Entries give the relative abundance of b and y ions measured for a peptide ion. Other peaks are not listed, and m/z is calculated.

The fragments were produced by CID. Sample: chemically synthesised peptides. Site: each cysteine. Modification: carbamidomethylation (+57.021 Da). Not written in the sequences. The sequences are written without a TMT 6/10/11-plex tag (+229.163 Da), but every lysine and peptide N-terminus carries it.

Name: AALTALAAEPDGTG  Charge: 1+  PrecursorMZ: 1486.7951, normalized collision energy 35
485.33	80	b3
586.38	140	b4
657.41	290	b5
770.50	440	b6
841.53	539	b7
912.57	470	b8
1041.61	999	b9
1138.67	10	b10
1253.69	170	b11
1310.72	20	b12
1411.76	70	b13

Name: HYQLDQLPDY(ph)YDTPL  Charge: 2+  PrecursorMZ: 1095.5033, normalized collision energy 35
330.20	30	y3
367.23	20	b1
445.23	20	y4
530.29	20	b2
564.31	60	b7++
608.29	40	y5
658.35	60	b3
670.35	20	b9++
771.44	130	b4
791.86	200	b10++
851.32	130	y6
873.39	330	b11++
886.46	150	b5
930.91	999	b12++
966.35	549	y7
981.43	899	b13++
1014.52	190	b6
1029.96	190	b14++
1063.40	480	y8
1127.60	999	b7
1176.49	40	y9
1224.66	130	b8
1304.54	50	y10
1339.68	40	b9
1419.57	260	y11
1532.66	10	y12
1582.71	140	b10
1745.78	70	b11
1860.80	100	b12
1961.85	20	b13

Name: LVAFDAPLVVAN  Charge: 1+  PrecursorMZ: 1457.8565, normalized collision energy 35
442.32	60	b2
513.36	100	b3
612.37	20	y6
660.43	120	b4
775.46	999	b5
846.49	799	b6
943.55	100	b7
1056.63	420	b8
1155.70	799	b9
1254.77	779	b10
1325.80	539	b11

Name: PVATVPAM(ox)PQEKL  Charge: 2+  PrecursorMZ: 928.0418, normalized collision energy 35
426.29	158	b2
489.36	110	y2
497.33	244	b3
579.82	12	y8++
598.38	500	b4
618.40	49	y3
679.88	536	y10++
697.44	999	b5
794.50	12	b6
843.51	353	y5
862.49	171	b12++
865.53	85	b7
990.55	37	y6
1012.57	97	b8
1061.59	24	y7
1158.64	975	y8
1257.71	85	y9
1358.76	97	y10
1366.72	61	b11
1429.79	73	y11

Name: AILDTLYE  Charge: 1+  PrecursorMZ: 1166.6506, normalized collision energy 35
414.29	130	b2
527.38	170	b3
642.40	799	b4
743.45	519	b5
856.53	999	b6
1019.60	909	b7

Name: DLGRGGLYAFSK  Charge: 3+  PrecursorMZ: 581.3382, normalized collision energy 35
305.69	20	y3++
336.21	130	b4++
345.20	260	b1
364.72	20	b5++
376.28	190	y1
393.23	30	b6++
449.77	90	b7++
458.28	50	b2
463.31	490	y2
515.30	40	b3
531.30	270	b8++
566.82	360	b9++
610.38	500	y3
614.36	20	y9++
640.35	210	b10++
642.87	90	y10++
671.40	20	b4
681.41	270	y4
683.87	120	b11++
699.41	999	y11++
785.45	180	b6
844.48	130	y5
898.53	20	b7
957.56	10	y6
1014.58	30	y7
1061.59	20	b8
1071.60	70	y8
1132.63	30	b9
1279.70	20	b10
1366.73	10	b11